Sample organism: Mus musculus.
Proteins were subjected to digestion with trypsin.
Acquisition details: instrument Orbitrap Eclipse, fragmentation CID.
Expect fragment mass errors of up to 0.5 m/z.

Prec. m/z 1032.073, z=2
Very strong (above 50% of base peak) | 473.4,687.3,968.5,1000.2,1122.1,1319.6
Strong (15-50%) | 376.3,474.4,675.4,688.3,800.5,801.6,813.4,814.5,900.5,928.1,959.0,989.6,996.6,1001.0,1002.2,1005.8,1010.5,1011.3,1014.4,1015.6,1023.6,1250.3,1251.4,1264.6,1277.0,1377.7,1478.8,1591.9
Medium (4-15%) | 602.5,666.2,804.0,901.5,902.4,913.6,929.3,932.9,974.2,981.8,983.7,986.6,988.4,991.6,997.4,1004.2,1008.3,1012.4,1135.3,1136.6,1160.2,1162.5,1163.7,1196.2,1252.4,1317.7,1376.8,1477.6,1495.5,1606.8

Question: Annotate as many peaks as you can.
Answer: y1 = 376.3, y2 = 473.4, y2 isotope = 474.4, b4 = 687.3, b4 isotope = 688.3, b5 = 800.5, y5 = 813.4, b8 = 1135.3, y8 = 1162.5, y10 = 1376.8, b11 = 1477.6

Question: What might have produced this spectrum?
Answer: {"[+229.1629]-DINDITYADLNLPK[+229.1629]": "secure, 99%"}

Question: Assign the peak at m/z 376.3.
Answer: Identity of m/z 376.3: y1 - the last residue (K), charge 1+.

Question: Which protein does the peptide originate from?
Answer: Tyrosine-protein phosphatase non-receptor type substrate 1 (Sirpa, P97797), residues 434 to 447; it is shared, with other genes numbering 1.